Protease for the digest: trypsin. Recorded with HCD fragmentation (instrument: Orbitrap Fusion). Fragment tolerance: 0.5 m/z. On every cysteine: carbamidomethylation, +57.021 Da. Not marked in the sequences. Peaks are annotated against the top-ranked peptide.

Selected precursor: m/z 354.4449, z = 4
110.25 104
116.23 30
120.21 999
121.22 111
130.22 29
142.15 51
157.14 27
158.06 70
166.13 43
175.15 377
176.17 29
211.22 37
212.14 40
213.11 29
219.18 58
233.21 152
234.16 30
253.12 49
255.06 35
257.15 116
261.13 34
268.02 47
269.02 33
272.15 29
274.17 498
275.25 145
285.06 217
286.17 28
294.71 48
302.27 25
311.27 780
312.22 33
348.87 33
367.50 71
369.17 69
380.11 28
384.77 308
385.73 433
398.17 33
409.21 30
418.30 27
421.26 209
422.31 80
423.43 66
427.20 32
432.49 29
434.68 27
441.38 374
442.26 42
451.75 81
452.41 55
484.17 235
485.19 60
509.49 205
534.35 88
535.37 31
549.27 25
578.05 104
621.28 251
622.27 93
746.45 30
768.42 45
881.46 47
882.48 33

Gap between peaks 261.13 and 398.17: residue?
The gap is 137.04, which matches histidine (H), residue mass 137.06.

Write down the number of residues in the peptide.
It contains 11 residues.

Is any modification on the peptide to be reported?
No reportable modification.

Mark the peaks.
y1 175.15 | y2 274.17 | y3 421.26 | y4 534.35 | y6 746.45 | y7^2 451.75 | y8^2 509.49 | y9^2 578.05 | y9^3 385.73 | b2 261.13 | b3 398.17 | b7 881.46 | b7^2 441.38 | b10^2 621.28 | y1-H2O 157.14 | a2 233.21 | b4^2 or y2-NH3 257.15 | imm(H) 110.25 | imm(F) 120.21 | y3+i 422.31 | y4+i 535.37 | b7+i 882.48

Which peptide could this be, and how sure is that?
#1 LFHDRPDLFVR (confidence 0.99)

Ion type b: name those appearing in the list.
b2, b3, b7 and b10.